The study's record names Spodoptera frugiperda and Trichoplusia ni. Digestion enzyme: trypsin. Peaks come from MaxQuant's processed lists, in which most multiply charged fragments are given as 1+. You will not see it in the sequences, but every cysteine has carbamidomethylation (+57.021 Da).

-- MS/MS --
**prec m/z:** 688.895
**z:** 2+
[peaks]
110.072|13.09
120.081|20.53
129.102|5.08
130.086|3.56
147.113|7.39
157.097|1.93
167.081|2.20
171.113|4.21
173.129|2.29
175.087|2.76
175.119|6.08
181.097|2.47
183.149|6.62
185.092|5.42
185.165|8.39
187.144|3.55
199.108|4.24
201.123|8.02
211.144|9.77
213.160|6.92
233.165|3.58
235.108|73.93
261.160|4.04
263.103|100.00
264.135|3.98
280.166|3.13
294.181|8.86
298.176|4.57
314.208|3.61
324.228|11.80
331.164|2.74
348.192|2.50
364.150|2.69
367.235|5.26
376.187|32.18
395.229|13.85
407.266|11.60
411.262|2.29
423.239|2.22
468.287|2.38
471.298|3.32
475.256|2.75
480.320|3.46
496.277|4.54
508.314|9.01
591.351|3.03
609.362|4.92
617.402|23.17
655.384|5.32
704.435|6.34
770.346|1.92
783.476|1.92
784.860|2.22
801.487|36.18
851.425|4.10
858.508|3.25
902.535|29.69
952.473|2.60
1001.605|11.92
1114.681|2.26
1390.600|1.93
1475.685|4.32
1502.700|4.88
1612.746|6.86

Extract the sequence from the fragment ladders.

The 2+ precursor ion, m/z 688.895, has neutral mass 1375.775 Da.

Start at 19.018 (water plus a proton) and follow the y series from the C-terminus:
y1 147.113: +128.095 = K
y2 294.181: +147.068 = F
y3 407.266: +113.085 = L/I
y5 617.402: +210.136 = possibly L/I + P
y6 704.435: +87.033 = S
y7 801.487: +97.052 = P
y8 902.535: +101.048 = T
y9 1001.605: +99.070 = V
y10 1114.681: +113.076 = L/I
How far from the last y ion to MH+? 262.10 = possibly D + F

b series | from N-terminus | start H+ (1.007):
b2 263.103: +262.096 = possibly D + F, or M + M
b3 376.187: +113.084 = L/I
b4 475.256: +99.069 = V

These singly charged ions give only part of the sequence: [262.096]LVTPS[210.136]LFK. I and L are not distinguished.

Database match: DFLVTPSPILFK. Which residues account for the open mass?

262.096: DF, 262.095 by calculation
210.136: PI, 210.137 by calculation
Calculated mass 1375.775 Da; observed 1375.775 Da.

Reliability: very high, 99%
Peak annotations: {"b2": 263.103, "a2": 235.108, "y7": 801.487, "b3": 376.187, "y8": 902.535, "y5": 617.402, "immonium F": 120.081, "int. PSPI": 395.229, "y9": 1001.605, "int. PIL": 324.228, "y3": 407.266, "int. PI": 211.144, "int. PSPIL": 508.314, "y2": 294.181, "int. LV-CO": 185.165, "int. VT": 201.123, "y1": 147.113, "int. LV": 213.160, "int. PI-CO": 183.149, "y6": 704.435, "int. PS": 185.092, "int. PSPILF": 655.384, "y1-H2O": 129.102, "int. VTP": 298.176, "int. TP": 199.108, "int. TP-CO": 171.113, "int. FL": 261.160, "int. LVT": 314.208, "int. FL-CO": 233.165, "y1-NH3": 130.086, "int. PILF": 471.298, "int. VTP-H2O": 280.166, "b4": 475.256, "a3": 348.192, "int. TP-H2O": 181.097, "int. LVTP": 411.262, "int. VT-CO": 173.129, "y10": 1114.681, "int. PS-H2O": 167.081, "int. PS-CO": 157.097, "y7-H2O": 783.476}